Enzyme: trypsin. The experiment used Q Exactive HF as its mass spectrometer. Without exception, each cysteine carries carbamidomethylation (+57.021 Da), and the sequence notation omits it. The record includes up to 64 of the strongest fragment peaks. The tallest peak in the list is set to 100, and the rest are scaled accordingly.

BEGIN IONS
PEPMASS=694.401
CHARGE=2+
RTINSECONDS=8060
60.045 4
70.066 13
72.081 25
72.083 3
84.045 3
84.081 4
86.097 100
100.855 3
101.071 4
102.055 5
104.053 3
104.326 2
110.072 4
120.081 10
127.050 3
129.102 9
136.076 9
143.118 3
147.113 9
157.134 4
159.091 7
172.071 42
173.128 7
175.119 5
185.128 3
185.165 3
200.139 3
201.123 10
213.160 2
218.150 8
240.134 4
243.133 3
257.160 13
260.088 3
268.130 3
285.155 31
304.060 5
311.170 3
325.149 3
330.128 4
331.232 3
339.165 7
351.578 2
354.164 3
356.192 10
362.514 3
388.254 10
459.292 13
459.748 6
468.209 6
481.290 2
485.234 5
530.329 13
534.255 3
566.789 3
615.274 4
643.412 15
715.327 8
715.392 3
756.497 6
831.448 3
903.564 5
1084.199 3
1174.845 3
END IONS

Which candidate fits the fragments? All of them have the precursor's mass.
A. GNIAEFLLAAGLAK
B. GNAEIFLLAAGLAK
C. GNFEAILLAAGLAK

GNIAEFLLAAGLAK (A). Looking at matched b and y ions, we get 13 for A, 11 for B and 9 for C.

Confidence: firm
Fragment annotation: {"imm. E-18": 84.045, "imm. K-17": 84.081, "imm. L/I": 86.097, "imm. E": 102.055, "imm. F": 120.081, "y(1)-18": 129.102, "y(1)": 147.113, "IA-28 internal": 157.134, "b(2)": 172.071, "IA internal": 185.128, "y(2)-18": 200.139, "y(2)-17": 201.123, "y(2)": 218.150, "a(3)": 257.160, "b(3)-17": 268.130, "b(3)": 285.155, "y(3)": 331.232, "b(4)-17": 339.165, "b(4)": 356.192, "y(4)": 388.254, "y(5)": 459.292, "b(5)-17": 468.209, "b(5)": 485.234, "y(6)": 530.329, "b(6)-17": 615.274, "y(7)": 643.412, "y(8)": 756.497, "y(9)": 903.564}